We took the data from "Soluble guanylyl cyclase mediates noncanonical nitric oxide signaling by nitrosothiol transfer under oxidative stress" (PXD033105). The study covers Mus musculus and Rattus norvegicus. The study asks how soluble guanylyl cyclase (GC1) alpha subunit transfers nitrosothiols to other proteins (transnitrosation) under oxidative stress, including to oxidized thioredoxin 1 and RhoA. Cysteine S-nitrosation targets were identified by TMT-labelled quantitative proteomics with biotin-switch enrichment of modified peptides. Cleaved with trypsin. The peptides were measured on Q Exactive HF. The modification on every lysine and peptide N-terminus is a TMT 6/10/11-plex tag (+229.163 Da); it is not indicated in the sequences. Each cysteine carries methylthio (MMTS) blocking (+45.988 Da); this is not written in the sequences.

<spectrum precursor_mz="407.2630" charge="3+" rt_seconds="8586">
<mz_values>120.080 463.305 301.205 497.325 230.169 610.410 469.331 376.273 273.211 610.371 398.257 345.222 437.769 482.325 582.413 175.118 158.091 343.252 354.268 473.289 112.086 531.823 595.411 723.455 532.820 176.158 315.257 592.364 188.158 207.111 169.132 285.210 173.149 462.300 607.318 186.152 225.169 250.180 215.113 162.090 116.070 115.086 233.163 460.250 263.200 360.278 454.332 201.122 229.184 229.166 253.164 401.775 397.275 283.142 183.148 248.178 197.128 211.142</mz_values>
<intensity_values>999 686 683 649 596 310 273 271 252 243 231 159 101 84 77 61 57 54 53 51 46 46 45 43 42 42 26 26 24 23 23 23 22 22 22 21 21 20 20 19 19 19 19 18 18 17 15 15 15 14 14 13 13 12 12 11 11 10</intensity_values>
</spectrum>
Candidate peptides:
1. APVLFSK, 0.99
Monoisotopic mass: 1218.7742 Da
Mass error: -5.7 ppm
Share of listed intensity explained: 80%
Backbone bonds with an ion: 6 of 6
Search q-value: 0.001
Fragment annotation: 120.080 -> F immonium | 169.132 -> int(PV-CO) | 197.128 -> int(PV) | 230.169 -> whole tag | 273.211 -> a1 | 301.205 -> b1 | 376.273 -> y1 | 398.257 -> b2 | 463.305 -> y2 | 469.331 -> a3 | 497.325 -> b3 | 582.413 -> a4 | 592.364 -> y3-H2O | 610.371 -> y3 | 610.410 -> b4 | 723.455 -> y4